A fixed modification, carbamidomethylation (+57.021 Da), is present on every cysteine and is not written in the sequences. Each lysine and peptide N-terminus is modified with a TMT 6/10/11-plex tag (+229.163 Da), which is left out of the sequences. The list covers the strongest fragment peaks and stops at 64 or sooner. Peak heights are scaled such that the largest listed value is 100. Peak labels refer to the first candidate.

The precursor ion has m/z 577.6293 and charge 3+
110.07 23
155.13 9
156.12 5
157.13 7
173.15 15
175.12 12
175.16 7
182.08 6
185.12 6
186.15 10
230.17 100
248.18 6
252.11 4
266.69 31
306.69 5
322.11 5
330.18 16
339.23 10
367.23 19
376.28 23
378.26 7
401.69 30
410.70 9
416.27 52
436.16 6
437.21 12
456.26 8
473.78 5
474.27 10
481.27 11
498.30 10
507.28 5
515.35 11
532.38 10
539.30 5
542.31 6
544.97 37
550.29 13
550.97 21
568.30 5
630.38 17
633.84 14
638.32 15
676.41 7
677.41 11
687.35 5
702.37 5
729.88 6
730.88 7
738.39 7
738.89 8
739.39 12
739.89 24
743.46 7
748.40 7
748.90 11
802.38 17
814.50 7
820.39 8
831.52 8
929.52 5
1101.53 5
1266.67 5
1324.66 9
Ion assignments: y1 = 376.28; y2 = 532.38; y2++ = 266.69; y5 = 831.52; y5++ = 416.27; y6++ = 473.78; y7++ = 542.31; b1 = 367.23; b2 = 481.27; y2-NH3 = 515.35; y3-NH3 = 630.38; y4-NH3 = 743.46; y5-NH3 = 814.50; y6-NH3 = 929.52; y9-H3PO4 = 1266.67; y9-H3PO4++ = 633.84; b3-H3PO4 = 550.29; b4-H3PO4 = 687.35; b5-H3PO4 = 802.38; b5-H3PO4++ = 401.69; b6-H3PO4++ = 437.21; b8-H3PO4 = 1101.53; a1 = 339.23; precursor-H3PO4+++ = 544.97; int(ALDR) = 456.26; immonium H = 110.07; intact tag = 230.17
Putative peptide: HNS(ph)HDALDRK, 99%
Mods: phosphorylation on S3
Calculated monoisotopic mass: 1729.8667 Da
Cleavages seen: 7 of 9
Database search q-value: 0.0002
Neutral mass: 1729.866 Da
Stretches of unproven order: A6-D8

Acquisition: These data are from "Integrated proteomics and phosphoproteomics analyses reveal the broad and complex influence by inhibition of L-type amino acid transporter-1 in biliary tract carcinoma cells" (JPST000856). The material is from Homo sapiens. The protein sample was treated with trypsin for digestion. Data were collected on Q Exactive.